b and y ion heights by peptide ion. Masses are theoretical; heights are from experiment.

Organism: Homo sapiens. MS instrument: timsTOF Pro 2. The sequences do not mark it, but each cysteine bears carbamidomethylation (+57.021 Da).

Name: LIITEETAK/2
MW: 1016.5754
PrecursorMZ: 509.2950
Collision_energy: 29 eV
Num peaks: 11
218.150 7 y2
227.175 7 b2
319.198 8 y3
340.259 12 b3
441.307 5 b4
448.240 12 y4
577.283 18 y5
678.330 82 y6
791.415 100 y7
800.440 4 b7
904.499 13 y8

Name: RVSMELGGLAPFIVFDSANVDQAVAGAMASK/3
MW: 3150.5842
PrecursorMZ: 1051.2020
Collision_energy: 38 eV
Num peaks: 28
305.182 25 y3
436.222 24 y4
507.260 21 y5
507.774 17 b10++
556.300 30 b11++
564.281 100 y6
635.318 56 y7
686.376 27 b13++
734.387 10 y8
735.911 28 b14++
767.862 18 y16++
841.396 33 y17++
866.958 29 b16++
943.503 16 b9
1003.014 21 b19++
1014.540 8 b10
1048.509 28 y11
1052.548 36 b20++
1069.533 34 y21++
1147.578 25 y12
1174.091 23 b22++
1209.610 18 b23++
1258.661 6 b12
1259.144 17 b24++
1261.620 14 y13
1294.662 34 b25++
1459.731 33 b29++
1470.814 24 b14

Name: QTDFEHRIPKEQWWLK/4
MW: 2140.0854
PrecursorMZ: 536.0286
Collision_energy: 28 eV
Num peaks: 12
446.276 60 y3
492.209 33 b4
509.279 100 y7++
557.806 87 y8++
614.348 7 y9++
632.355 38 y4
760.414 31 y5
760.928 92 y11++
825.449 57 y12++
889.457 44 y6
898.983 32 y13++
1114.604 64 y8

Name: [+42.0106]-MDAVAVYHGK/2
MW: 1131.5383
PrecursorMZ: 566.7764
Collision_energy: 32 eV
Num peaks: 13
289.085 59 b2
341.193 11 y3
360.122 76 b3
459.191 13 b4
504.257 25 y4
530.228 5 b5
603.325 44 y5
629.296 14 b6
674.362 100 y6
773.430 49 y7
792.360 12 b7
844.468 10 y8
959.495 26 y9

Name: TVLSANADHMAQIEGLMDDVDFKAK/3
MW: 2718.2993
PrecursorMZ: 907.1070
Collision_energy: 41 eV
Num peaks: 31
401.239 66 b4
472.277 46 b5
493.313 40 y4
534.755 78 y9++
591.297 66 y10++
608.340 35 y5
619.808 43 y11++
620.293 100 b12++
657.357 31 b7
684.329 65 y12++
707.409 64 y6
740.871 65 y13++
741.356 53 b14++
769.867 53 b15++
822.436 49 y7
840.419 91 y15++
937.463 51 y8
1040.483 34 b10
1068.503 46 y9
1111.520 18 b11
1114.004 53 b21++
1124.522 53 y20++
1160.041 44 y21++
1181.587 6 y10
1203.557 53 y22++
1238.609 13 y11
1239.579 72 b12
1260.099 48 y23++
1367.651 23 y12
1538.727 10 b15
1651.811 29 b16

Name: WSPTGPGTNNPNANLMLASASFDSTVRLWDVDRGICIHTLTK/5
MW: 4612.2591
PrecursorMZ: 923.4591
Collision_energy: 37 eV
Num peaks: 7
529.241 100 b5
626.293 83 b6
764.401 88 y13++
898.405 35 b9
1012.448 54 b10
1223.544 22 b12
1294.581 33 b13

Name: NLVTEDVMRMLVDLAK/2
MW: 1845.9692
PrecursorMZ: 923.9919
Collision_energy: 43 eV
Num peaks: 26
218.150 29 y2
228.134 26 b2
327.203 51 b3
331.234 100 y3
428.250 22 b4
446.261 38 y4
545.329 51 y5
557.293 19 b5
658.413 11 y6
672.320 29 b6
771.388 21 b7
789.454 7 y7
902.429 14 b8
945.555 2 y8
1058.530 34 b9
1076.595 12 y9
1175.664 23 y10
1189.570 16 b10
1290.691 12 y11
1302.654 20 b11
1401.723 11 b12
1419.733 28 y12
1516.750 11 b13
1520.781 18 y13
1619.849 10 y14
1629.834 15 b14

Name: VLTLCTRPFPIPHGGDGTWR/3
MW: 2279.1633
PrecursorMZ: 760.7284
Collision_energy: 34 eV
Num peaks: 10
213.160 58 b2
314.207 48 b3
670.331 33 y12++
691.316 32 y6
718.857 100 y13++
796.908 42 y14++
823.945 34 b15++
927.447 51 y16++
983.989 34 y17++
1034.513 82 y18++